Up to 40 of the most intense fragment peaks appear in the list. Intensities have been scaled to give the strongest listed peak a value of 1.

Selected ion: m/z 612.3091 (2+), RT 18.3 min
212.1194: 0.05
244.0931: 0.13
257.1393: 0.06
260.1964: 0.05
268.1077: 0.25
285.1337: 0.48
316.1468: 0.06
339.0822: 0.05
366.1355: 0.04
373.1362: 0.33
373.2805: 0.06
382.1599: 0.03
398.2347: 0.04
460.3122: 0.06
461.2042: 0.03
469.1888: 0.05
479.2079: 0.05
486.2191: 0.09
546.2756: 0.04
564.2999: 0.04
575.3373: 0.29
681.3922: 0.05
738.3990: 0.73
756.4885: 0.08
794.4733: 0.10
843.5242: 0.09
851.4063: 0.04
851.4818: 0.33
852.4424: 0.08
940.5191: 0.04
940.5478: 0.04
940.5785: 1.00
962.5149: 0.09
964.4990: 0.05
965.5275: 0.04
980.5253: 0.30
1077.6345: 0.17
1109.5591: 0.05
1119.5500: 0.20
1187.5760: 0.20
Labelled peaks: [(260.20, "y2"), (373.28, "y3"), (460.31, "y4"), (575.34, "y5"), (738.40, "y6"), (851.48, "y7"), (980.53, "y8"), (1109.56, "y9"), (244.09, "b2"), (373.14, "b3"), (486.22, "b4"), (962.51, "y8-H2O"), (546.28, "y9-H2O²⁺"), (469.19, "b4-NH3")]
Candidates:
1. NEELYDSLLK	99%
Modifications: none
Formula: C54H86N12O20
Explained intensity: 44%
Bond coverage: 8 of 9
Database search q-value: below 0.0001
Measured neutral mass: 1222.604 Da

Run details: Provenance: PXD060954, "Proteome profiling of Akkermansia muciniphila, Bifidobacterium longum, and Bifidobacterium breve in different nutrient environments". The sample comes from Akkermansia muciniphila ATCC BAA-835. Sample conditions: strain: ATCC BAA-835; treatment: monoculture; medium: BHI base medium; material: cell pellet; time: 24 h. Protein cleavage by trypsin. MS instrument: timsTOF Pro.